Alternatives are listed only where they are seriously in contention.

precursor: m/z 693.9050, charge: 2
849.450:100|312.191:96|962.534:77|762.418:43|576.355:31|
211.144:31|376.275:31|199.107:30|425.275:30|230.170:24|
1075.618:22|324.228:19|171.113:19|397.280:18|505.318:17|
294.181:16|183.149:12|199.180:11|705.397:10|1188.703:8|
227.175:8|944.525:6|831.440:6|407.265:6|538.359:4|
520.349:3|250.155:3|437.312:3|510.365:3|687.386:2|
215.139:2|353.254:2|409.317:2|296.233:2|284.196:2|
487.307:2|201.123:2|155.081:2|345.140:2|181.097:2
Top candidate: TPLIISGEAEK(+229.16)
Confidence in the match: confident, 99%
Lower-ranked matches: none
Modifications: a TMT 6/10/11-plex tag on K11; Mass error: -1.0 ppm; Bonds covered: 9 of 10; Protein match: Protein translocase subunit SecA 1 (secA1, Q99VM2); Protein positions: 225-235; Species: Staphylococcus aureus; Stretches of unproven order: T1-P2
Interpreted peaks: 376.275 -> y1; 505.318 -> y2; 576.355 -> y3; 705.397 -> y4; 762.418 -> y5; 849.450 -> y6; 962.534 -> y7; 1075.618 -> y8; 1188.703 -> y9; 199.107 -> b2; 312.191 -> b3; 425.275 -> b4; 538.359 -> b5; 487.307 -> y2-18; 687.386 -> y4-18; 831.440 -> y6-18; 944.525 -> y7-18; 181.097 -> b2-18; 294.181 -> b3-18; 407.265 -> b4-18; 520.349 -> b5-18; 171.113 -> a2; 284.196 -> a3; 397.280 -> a4; 510.365 -> a5; 183.149 -> internal PL-28; 199.180 -> internal LI-28; 201.123 -> internal IS; 211.144 -> internal PL; 227.175 -> internal LI; 324.228 -> internal PLI; 345.140 -> internal SGEA; 437.312 -> internal PLII; 230.170 -> whole tag

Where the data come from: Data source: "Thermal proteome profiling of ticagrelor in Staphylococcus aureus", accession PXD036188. The sample analysed here came from Staphylococcus aureus. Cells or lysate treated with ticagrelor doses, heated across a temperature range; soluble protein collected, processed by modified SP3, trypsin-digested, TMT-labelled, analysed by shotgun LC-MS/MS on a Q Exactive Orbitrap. Experimental condition: tmt mix: ticagrelor doses and temperatures (2D thermal proteome profiling). The enzyme used for digestion was trypsin. The measurements were made on Q Exactive.